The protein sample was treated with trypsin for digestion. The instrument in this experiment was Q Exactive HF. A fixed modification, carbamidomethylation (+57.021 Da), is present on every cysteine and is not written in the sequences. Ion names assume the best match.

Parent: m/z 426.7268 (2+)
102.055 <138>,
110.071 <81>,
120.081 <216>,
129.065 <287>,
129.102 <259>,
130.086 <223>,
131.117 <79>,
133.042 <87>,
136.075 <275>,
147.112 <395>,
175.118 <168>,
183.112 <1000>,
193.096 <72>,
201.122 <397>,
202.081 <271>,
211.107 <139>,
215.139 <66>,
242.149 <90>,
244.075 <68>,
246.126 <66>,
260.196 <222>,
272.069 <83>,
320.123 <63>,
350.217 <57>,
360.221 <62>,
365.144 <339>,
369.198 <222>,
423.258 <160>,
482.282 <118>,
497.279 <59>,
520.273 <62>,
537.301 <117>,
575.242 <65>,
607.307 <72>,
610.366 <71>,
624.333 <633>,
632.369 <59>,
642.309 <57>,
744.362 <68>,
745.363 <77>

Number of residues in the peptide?
Residue count: 7.

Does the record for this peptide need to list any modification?
No, none.

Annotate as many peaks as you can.
147.112 [y1 +K], 260.196 [y2 +L], 423.258 [y3 +Y], 537.301 [y4 +N], 624.333 [y5 +S], 129.102 [y1-H2O], 130.086 [y1-NH3], 520.273 [y4-NH3], 607.307 [y5-NH3], 211.107 [b2-H2O], 575.242 [b5-H2O], 102.055 [a1], 201.122 [a2], 202.081 [internal-SN], 365.144 [internal-SNY], 136.075 [Imm-Y]

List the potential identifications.
EVSNYLK
Assignment confidence: almost certain
Other candidates: nothing close